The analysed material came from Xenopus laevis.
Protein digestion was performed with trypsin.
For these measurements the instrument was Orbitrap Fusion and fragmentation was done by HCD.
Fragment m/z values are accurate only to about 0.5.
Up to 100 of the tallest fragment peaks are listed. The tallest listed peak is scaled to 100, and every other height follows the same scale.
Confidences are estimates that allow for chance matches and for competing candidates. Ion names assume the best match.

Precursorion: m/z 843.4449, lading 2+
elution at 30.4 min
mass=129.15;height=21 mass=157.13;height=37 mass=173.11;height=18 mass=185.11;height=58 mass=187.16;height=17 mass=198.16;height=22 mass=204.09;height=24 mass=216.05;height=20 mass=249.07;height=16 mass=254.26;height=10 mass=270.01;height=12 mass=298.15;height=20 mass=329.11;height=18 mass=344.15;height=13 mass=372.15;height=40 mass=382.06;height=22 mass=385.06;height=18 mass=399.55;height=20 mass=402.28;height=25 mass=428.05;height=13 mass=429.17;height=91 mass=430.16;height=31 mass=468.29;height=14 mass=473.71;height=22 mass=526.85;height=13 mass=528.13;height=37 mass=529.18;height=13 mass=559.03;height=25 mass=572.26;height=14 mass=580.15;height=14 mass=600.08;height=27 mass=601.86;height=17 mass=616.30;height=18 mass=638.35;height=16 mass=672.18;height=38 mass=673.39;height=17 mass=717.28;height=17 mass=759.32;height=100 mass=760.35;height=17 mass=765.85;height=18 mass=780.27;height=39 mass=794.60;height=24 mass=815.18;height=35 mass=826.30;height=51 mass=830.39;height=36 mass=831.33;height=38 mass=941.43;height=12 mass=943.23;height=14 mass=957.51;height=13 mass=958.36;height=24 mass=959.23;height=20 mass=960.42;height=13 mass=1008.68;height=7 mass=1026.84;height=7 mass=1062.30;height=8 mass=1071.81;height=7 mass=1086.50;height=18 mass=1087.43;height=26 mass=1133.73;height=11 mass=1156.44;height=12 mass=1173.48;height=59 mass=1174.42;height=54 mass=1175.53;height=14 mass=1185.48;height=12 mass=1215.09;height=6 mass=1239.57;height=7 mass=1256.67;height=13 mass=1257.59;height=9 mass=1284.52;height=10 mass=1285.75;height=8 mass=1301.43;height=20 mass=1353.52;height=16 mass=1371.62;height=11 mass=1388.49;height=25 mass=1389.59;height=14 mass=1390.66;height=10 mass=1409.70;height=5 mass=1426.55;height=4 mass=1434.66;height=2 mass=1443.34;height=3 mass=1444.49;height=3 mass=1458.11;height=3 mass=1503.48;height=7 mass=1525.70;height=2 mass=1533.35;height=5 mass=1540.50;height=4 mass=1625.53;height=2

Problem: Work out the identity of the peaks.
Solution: 157.13 = a(2) | 185.11 = b(2) | 204.09 = y(2) | 270.01 = a(3) | 298.15 = b(3) | 372.15 = y(4) | 385.06 = b(4) | 429.17 = y(5) | 430.16 = y(5) isotope | 528.13 = y(6) | 529.18 = y(6) isotope | 572.26 = a(6) | 672.18 = y(8) | 759.32 = y(9) | 760.35 = y(9) isotope | 830.39 = y(10) | 958.36 = y(11) | 1086.50 = y(12) | 1156.44 = y(13)-NH3 | 1173.48 = y(13) | 1174.42 = y(13) isotope | 1239.57 = b(13)-H2O | 1257.59 = b(13) | 1284.52 = y(14)-NH3 | 1301.43 = y(14) | 1388.49 = y(15) | 1389.59 = y(15) isotope

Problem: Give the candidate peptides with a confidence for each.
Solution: LALSQSQQASGSVGPAGK 99%

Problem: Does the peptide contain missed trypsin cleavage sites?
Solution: No.

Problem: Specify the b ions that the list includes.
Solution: b2, b3, b4 and b13.